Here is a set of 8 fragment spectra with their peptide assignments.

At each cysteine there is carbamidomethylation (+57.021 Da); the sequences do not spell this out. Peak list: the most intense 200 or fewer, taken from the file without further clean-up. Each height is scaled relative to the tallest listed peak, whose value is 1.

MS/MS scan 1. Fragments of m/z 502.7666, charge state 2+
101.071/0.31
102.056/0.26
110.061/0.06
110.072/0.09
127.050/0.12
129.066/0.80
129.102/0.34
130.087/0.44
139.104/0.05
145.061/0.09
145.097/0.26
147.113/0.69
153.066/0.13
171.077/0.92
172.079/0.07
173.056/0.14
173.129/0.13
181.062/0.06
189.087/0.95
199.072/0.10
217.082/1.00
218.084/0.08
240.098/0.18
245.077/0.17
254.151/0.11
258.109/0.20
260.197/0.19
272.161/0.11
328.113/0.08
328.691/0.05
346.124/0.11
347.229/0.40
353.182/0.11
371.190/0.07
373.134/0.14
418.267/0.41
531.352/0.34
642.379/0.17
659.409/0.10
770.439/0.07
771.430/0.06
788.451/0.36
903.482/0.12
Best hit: TDEQLASLK
Conf.: high, 99%
PTMs: none | Intensity explained: 72% | Cleavages seen: 8 of 8 | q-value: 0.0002 | Neutral mass: 1003.519 Da
Fragment ions: [(147.11, "y1"), (260.20, "y2"), (347.23, "y3"), (418.27, "y4"), (531.35, "y5"), (659.41, "y6"), (788.45, "y7"), (903.48, "y8"), (217.08, "b2"), (346.12, "b3"), (129.10, "y1-18"), (130.09, "y1-17"), (642.38, "y6-17"), (770.44, "y7-18"), (771.43, "y7-17"), (199.07, "b2-18"), (328.11, "b3-18"), (189.09, "a2"), (240.10, "EQ-18 internal"), (245.08, "DE internal"), (254.15, "LAS-18 internal"), (258.11, "EQ internal"), (272.16, "LAS internal"), (353.18, "EQL-18 internal"), (371.19, "EQL internal"), (373.13, "DEQ internal"), (101.07, "Q immonium"), (102.06, "E immonium"), (218.08, "b2 M+1")]

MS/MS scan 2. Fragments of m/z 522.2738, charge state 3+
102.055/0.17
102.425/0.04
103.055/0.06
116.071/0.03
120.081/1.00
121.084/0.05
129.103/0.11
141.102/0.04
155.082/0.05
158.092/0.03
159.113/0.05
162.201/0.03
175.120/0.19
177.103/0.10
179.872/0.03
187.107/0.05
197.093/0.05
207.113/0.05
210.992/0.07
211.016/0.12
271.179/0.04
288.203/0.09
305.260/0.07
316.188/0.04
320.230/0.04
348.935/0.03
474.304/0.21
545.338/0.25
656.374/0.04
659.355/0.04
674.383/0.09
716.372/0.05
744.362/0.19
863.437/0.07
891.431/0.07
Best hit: DRLQSSGFEASVIR
Conf.: fairly high, 90%
PTMs: none | Intensity explained: 73% | Cleavages seen: 6 of 13 | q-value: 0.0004 | Neutral mass: 1563.800 Da
Fragment ions: [(175.12, "y1"), (288.20, "y2"), (474.30, "y4"), (545.34, "y5"), (674.38, "y6"), (744.36, "b7"), (891.43, "b8"), (158.09, "y1-17"), (271.18, "y2-17"), (656.37, "y6-18"), (716.37, "a7"), (863.44, "a8"), (159.11, "SV-28 internal"), (187.11, "SV internal"), (102.06, "E immonium"), (120.08, "F immonium"), (121.08, "F immonium M+1")]

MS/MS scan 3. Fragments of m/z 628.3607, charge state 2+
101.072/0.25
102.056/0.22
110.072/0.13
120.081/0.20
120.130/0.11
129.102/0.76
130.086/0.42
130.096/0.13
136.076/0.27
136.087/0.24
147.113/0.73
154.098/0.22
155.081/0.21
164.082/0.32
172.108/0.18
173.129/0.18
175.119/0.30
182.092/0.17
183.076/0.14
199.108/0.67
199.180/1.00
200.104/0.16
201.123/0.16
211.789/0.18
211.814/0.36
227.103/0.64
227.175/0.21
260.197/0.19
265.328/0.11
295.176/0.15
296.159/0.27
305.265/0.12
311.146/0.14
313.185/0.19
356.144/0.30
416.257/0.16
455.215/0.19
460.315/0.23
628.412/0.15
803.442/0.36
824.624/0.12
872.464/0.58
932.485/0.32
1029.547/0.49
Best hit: LLPEEVDTVLK
Conf.: high, 99%
PTMs: none | Intensity explained: 43% | Cleavages seen: 6 of 10 | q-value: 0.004 | Neutral mass: 1254.707 Da
Fragment ions: [(147.11, "y1"), (260.20, "y2"), (460.32, "y4"), (803.44, "y7"), (932.49, "y8"), (1029.55, "y9"), (227.18, "b2"), (129.10, "y1-18"), (130.09, "y1-17"), (199.18, "a2"), (356.14, "PEE internal"), (455.22, "PEEV internal"), (102.06, "E immonium")]

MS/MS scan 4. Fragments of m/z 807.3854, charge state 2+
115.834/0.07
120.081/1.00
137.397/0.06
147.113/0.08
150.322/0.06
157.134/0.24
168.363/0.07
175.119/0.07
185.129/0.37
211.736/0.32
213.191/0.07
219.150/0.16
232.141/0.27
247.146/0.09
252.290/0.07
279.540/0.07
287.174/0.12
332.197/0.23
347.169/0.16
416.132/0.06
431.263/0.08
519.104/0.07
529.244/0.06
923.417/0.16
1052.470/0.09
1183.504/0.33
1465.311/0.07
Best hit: ALFVMESGFGLDDGR
Conf.: high, 99%
PTMs: none | Intensity explained: 72% | Cleavages seen: 8 of 14 | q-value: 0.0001 | Neutral mass: 1612.756 Da
Fragment ions: [(175.12, "y1"), (232.14, "y2"), (347.17, "y3"), (923.42, "y9"), (1052.47, "y10"), (1183.50, "y11"), (185.13, "b2"), (332.20, "b3"), (431.26, "b4"), (157.13, "a2"), (219.15, "FV-28 internal"), (247.15, "FV internal"), (120.08, "F immonium")]

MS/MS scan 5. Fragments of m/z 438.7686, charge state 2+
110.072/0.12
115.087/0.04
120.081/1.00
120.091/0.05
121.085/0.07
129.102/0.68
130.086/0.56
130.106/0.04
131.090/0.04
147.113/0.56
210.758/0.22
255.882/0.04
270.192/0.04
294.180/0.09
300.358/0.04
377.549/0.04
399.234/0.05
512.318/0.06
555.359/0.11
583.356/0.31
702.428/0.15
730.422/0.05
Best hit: IREIAFK
Conf.: high, 99%
PTMs: none | Intensity explained: 87% | Cleavages seen: 5 of 6 | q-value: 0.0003 | Neutral mass: 875.523 Da
Fragment ions: [(147.11, "y1"), (294.18, "y2"), (270.19, "b2"), (399.23, "b3"), (512.32, "b4"), (583.36, "b5"), (730.42, "b6"), (129.10, "y1-18"), (130.09, "y1-17"), (555.36, "a5"), (702.43, "a6"), (120.08, "F immonium"), (121.09, "F immonium M+1"), (130.11, "y1-18 M+1"), (131.09, "y1-17 M+1")]

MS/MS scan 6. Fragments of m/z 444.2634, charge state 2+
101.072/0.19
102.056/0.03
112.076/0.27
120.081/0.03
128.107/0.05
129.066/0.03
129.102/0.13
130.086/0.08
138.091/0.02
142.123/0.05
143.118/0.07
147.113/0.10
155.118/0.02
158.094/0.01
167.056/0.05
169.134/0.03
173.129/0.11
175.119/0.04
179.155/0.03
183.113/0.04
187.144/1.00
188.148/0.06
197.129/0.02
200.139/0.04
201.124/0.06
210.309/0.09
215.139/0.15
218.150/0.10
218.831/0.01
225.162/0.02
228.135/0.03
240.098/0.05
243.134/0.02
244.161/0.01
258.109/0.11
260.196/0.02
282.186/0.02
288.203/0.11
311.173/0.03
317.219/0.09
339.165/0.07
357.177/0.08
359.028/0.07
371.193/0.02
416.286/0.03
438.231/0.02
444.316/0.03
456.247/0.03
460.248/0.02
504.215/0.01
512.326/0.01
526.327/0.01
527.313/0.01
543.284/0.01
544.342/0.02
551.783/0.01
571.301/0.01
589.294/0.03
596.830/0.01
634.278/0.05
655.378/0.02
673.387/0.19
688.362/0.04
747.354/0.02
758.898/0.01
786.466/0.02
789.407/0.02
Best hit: TLEQVVAK
Conf.: high, 99%
PTMs: none | Intensity explained: 64% | Cleavages seen: 7 of 7 | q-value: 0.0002 | Neutral mass: 886.512 Da
Fragment ions: [(147.11, "y1"), (218.15, "y2"), (317.22, "y3"), (416.29, "y4"), (544.34, "y5"), (673.39, "y6"), (786.47, "y7"), (215.14, "b2"), (571.30, "b5"), (129.10, "y1-18"), (130.09, "y1-17"), (200.14, "y2-18"), (201.12, "y2-17"), (527.31, "y5-17"), (655.38, "y6-18"), (197.13, "b2-18"), (187.14, "a2"), (228.14, "QV internal"), (240.10, "EQ-18 internal"), (243.13, "LE internal"), (258.11, "EQ internal"), (339.17, "EQV-18 internal"), (357.18, "EQV internal"), (371.19, "LEQ internal"), (456.25, "EQVV internal"), (101.07, "Q immonium"), (102.06, "E immonium"), (188.15, "a2 M+1")]

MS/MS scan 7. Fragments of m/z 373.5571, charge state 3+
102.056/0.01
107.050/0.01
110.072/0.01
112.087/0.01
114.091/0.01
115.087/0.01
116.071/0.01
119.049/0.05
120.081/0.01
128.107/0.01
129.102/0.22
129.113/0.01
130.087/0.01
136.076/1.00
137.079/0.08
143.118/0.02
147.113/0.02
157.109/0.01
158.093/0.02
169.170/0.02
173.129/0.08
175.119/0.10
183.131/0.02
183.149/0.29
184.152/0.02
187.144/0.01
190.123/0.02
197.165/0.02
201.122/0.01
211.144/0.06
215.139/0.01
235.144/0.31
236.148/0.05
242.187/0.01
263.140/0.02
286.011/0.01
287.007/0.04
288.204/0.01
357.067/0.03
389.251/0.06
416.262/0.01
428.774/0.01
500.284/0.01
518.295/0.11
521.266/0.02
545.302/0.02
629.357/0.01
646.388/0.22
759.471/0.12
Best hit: YVPLKETIR
Conf.: high, 99%
PTMs: none | Intensity explained: 79% | Cleavages seen: 7 of 8 | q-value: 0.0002 | Neutral mass: 1117.649 Da
Fragment ions: [(175.12, "y1"), (288.20, "y2"), (389.25, "y3"), (518.30, "y4"), (646.39, "y5"), (759.47, "y6"), (263.14, "b2"), (157.11, "y1-18"), (158.09, "y1-17"), (500.28, "y4-18"), (629.36, "y5-17"), (235.14, "a2"), (183.15, "PL-28 internal"), (187.14, "TI-28 internal"), (211.14, "PL internal"), (215.14, "TI internal"), (242.19, "LK internal"), (102.06, "E immonium"), (112.09, "R-17 immonium"), (129.11, "R immonium"), (136.08, "Y immonium"), (137.08, "Y immonium M+1"), (184.15, "PL-28 internal M+1"), (236.15, "a2 M+1")]

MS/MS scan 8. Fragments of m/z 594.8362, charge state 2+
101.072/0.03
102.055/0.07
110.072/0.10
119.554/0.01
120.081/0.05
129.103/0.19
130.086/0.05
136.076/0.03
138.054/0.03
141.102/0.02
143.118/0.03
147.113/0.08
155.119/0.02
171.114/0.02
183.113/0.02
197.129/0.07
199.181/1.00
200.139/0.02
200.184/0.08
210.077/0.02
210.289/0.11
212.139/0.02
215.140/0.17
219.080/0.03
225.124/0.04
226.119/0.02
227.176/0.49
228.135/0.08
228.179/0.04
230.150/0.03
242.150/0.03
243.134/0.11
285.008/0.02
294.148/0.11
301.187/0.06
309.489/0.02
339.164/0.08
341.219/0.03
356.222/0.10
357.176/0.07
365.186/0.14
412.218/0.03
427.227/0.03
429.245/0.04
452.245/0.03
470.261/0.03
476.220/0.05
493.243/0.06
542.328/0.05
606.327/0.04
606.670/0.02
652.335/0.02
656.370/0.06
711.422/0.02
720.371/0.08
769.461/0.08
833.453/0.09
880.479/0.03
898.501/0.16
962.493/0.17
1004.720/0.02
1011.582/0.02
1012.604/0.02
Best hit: LLELNLQAM[Oxidation]K
Conf.: high, 99%
PTMs: oxidation on M9 | Intensity explained: 84% | Cleavages seen: 8 of 9 | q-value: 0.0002 | Neutral mass: 1187.658 Da
Fragment ions: [(147.11, "y1"), (294.15, "y2"), (365.19, "y3"), (493.24, "y4"), (606.33, "y5"), (720.37, "y6"), (833.45, "y7"), (962.49, "y8"), (227.18, "b2"), (356.22, "b3"), (129.10, "y1-18"), (130.09, "y1-17"), (230.15, "y2-64"), (301.19, "y3-64"), (429.25, "y4-64"), (476.22, "y4-17"), (542.33, "y5-64"), (656.37, "y6-64"), (769.46, "y7-64"), (898.50, "y8-64"), (1011.58, "y9-64"), (199.18, "a2"), (200.14, "LN-28 internal"), (215.14, "LE-28 internal"), (219.08, "AM[Oxidation] internal"), (225.12, "LE-18 internal"), (228.14, "LN internal"), (242.15, "LQ internal"), (243.13, "LE internal"), (339.16, "ELN-18 internal"), (341.22, "LNL internal"), (357.18, "ELN internal"), (427.23, "NLQA internal"), (470.26, "LELN internal"), (101.07, "Q immonium"), (102.06, "E immonium"), (200.18, "a2 M+1"), (228.18, "b2 M+1")]

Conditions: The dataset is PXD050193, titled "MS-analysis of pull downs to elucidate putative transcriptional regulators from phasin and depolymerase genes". Organism(s): Cupriavidus necator H16. Promoter pull-down assays with crude protein extracts of a Ralstonia eutropha (Cupriavidus necator) H16-derived PHA copolymer-producing strain were used to find putative transcriptional regulators of the phasin gene phaP1 and the depolymerase genes phaZ3 and phaZ5. Extracts came from the growth phase (24 h, basal PHA) and the PHA-accumulation phase (72 h) on canola oil. The protease here was trypsin. Data were collected on Q Exactive HF. Peaks come from MaxQuant's processed lists, in which most multiply charged fragments are given as 1+.